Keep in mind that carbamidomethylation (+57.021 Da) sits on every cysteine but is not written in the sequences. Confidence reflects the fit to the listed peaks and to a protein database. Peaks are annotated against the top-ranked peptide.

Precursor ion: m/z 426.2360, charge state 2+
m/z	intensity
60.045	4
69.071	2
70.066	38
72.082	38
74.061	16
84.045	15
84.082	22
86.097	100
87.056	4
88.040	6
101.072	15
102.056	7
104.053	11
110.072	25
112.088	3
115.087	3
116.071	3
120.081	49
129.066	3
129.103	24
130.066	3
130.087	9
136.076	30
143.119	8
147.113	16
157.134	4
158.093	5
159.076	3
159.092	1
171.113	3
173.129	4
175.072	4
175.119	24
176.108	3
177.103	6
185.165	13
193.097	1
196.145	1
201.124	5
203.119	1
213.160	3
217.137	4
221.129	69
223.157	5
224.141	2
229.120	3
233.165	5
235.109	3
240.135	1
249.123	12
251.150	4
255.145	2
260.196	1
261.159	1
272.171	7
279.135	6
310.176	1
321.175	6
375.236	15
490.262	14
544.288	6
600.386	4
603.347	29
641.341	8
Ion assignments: 72.082 is V immonium; 74.061 is a(1); 86.097 is L/I immonium; 88.040 is D immonium; 112.088 is R-NH3 immonium; 120.081 is F immonium; 158.093 is y(1)-NH3; 173.129 is int. TV-CO; 175.119 is y(1); 201.124 is int. TV; 221.129 is a(2); 229.120 is int. ID; 233.165 is int. FI-CO; 249.123 is b(2); 261.159 is int. FI; 375.236 is y(3); 490.262 is y(4); 603.347 is y(5)
Candidates:
* TFIDTVR: probable
Matched intensity: 54%; Protein: Solute carrier family 12 member 4 (Slc12a4, Q9JIS8); Position in protein: 810-816; Species: Mus musculus; Neutral mass: 850.457 Da; Order not shown by the fragments: T1-F2, T5-V6

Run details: Biological source: Mus musculus. Recorded for this sample: strain: GAN-KP gastric cancer cells; material: extracellular vesicles from conditioned medium. The peptides result from digestion with trypsin. Spectrometer: Q Exactive.